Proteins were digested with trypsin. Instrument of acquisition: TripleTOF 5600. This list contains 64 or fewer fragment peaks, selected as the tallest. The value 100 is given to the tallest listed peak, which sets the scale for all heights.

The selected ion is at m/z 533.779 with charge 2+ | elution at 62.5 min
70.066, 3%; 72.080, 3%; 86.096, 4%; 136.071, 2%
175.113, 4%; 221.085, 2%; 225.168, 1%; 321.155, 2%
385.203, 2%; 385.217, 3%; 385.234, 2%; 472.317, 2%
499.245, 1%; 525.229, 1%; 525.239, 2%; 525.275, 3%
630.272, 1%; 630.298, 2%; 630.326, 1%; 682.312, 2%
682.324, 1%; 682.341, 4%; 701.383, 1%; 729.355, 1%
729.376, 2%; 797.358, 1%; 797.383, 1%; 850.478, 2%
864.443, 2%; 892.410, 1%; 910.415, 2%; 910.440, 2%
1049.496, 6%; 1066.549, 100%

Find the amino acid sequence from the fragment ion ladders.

Precursor m/z 533.779, charge 2+, neutral mass 1065.543 Da.

y series, reading in from the C-terminus, initial value water plus a proton (19.018):
y1 175.113: +156.095 = R
y? 682.341: +507.228 = a gap of unknown composition
y? 797.358: +115.017 = D
y? 910.440: +113.082 = L/I
The last y ion falls 156.11 short of MH+, which corresponds to R

b ladder, read from the N-terminal end, beginning with a proton (1.007):
b? 385.217: +384.210 = a gap of unknown composition
b? 499.245: +114.028 = N
b? 630.298: +131.053 = M
b? 729.376: +99.078 = V
Remaining mass between the last b ion and MH+ - H2O: 319.16 = a mass that would fit R + Y

From b 729.376, y 175.113 and the neutral mass: 163.07 = Y

The peptide assignment is RLDNMVYR, for which the calculated mass is 1065.539 Da. Telling L from I takes more than these masses.

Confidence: 99%
Fragment annotation: 1066.549 [precursor], 682.341 [y5], 175.113 [y1], 86.096 [imm(L/I)], 385.217 [b3], 525.275 [precursor-NH3++], 72.080 [imm(V)], 321.155 [y2-NH3], 729.376 [b6], 864.443 [a7], 630.298 [b5], 910.440 [y7], 797.358 [y6], 499.245 [b4], 701.383 [a6], 892.410 [b7]